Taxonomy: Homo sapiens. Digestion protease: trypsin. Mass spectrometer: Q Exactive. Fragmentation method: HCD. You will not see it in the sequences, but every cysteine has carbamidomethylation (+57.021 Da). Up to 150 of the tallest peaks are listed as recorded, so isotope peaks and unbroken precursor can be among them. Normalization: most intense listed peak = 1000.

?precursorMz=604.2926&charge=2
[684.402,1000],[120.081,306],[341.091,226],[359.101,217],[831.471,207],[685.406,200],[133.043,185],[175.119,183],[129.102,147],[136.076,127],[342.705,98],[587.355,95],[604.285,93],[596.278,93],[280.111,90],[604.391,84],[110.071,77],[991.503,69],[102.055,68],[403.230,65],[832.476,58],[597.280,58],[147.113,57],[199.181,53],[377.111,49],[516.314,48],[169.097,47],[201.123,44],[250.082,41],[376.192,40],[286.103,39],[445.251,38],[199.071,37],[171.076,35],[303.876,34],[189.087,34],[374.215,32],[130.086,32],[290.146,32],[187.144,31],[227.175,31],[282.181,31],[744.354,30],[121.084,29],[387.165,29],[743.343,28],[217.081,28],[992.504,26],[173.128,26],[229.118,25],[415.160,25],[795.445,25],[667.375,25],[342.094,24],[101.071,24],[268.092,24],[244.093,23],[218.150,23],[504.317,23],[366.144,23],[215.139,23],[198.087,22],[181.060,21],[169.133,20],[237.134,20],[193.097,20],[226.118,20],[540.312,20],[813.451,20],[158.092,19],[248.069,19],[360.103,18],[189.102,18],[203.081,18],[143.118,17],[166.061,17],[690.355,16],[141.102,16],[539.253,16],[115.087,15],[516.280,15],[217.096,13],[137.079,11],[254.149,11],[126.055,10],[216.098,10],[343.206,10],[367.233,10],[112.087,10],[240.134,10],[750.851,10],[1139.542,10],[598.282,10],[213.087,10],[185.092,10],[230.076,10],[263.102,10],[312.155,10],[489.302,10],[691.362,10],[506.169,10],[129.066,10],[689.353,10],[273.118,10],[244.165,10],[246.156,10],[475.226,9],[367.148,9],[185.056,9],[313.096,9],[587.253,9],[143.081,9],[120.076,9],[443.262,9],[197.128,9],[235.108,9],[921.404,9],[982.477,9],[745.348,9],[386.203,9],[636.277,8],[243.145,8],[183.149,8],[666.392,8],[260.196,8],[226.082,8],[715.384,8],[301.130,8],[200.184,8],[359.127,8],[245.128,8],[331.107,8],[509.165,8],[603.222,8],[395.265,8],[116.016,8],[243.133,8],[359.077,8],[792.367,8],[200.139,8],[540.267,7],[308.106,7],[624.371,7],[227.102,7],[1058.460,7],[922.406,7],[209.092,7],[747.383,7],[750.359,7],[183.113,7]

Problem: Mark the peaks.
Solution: 684.402 = y_6, 120.081 = F immonium, 359.101 = b_3-H2O, 831.471 = y_7, 685.406 = y_6 isotope, 133.043 = C(cam) immonium, 175.119 = y_1, 342.705 = y_6++, 587.355 = y_5, 280.111 = int CF-CO, 991.503 = y_8, 102.055 = a_1, 403.230 = y_3, 832.476 = y_7 isotope, 199.181 = int LL-CO, 377.111 = b_3, 516.314 = y_4, 169.097 = int PA, 201.123 = int LD-CO, 199.071 = b_2-H2O, 189.087 = a_2, 290.146 = y_2, 227.175 = int LL, 282.181 = int PAL, 121.084 = F immonium isotope, 217.081 = b_2, 992.504 = y_8 isotope, 229.118 = int LD, 667.375 = y_6-NH3, 158.092 = y_1-NH3, 248.069 = int SC, 360.103 = b_3-H2O isotope, 141.102 = int PA-CO, 343.206 = y_6++ isotope, 112.087 = R-NH3 immonium, 506.169 = b_4-H2O, 273.118 = y_2-NH3, 386.203 = y_3-NH3, 666.392 = y_6-H2O, 200.184 = int LL-CO isotope, 245.128 = int FP, 395.265 = int PALL, 308.106 = int CF

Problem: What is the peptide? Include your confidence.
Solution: ESCFPALLDR
Probability: 0.99